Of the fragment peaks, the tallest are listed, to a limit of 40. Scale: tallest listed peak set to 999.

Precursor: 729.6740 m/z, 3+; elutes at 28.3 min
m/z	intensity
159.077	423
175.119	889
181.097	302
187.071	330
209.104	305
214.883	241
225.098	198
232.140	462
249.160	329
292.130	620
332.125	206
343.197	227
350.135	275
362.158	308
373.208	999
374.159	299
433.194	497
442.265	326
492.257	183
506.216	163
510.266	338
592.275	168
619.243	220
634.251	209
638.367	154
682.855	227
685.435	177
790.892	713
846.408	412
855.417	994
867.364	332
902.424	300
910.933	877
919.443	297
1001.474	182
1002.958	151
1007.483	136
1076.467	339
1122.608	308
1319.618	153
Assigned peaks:
373.208  y3
855.417  y15(2+)
910.933  y16-17(2+)
790.892  y14(2+)
292.130  int(YQ)
159.077  a2
846.408  y15-18(2+)
510.266  y4
187.071  b2
1122.608  y9
919.443  y16(2+)
350.135  b3
682.855  y12(2+)
332.125  b3-18
225.098  int(SH)
492.257  y4-18
638.367  y5
Proposed peptides:
1. DAYQESENGAFLSHKHPEK	99%
Elemental formula: C95H139N27O33 | Error: -1.2 ppm | Cleavages seen: 9 of 18 | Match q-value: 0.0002 | Protein match: AT-rich interactive domain-containing protein 5B (Arid5b, Q8BM75) | Position in protein: 860-878 | Measured neutral mass: 2186.000 Da | Residues the ladder does not order: D1-A2, S6-E7, N8-A10, F11-H14, P17-K19

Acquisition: The sample material stems from Mus musculus. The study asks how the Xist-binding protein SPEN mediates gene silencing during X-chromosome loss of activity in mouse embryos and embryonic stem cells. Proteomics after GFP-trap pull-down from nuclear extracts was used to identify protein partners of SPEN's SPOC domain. Sample details: material: nuclear extract; extract: GFP-trap immunoprecipitate. The protein sample was treated with trypsin for digestion. Tandem mass spectra were obtained on Q Exactive HF-X by means of HCD fragmentation.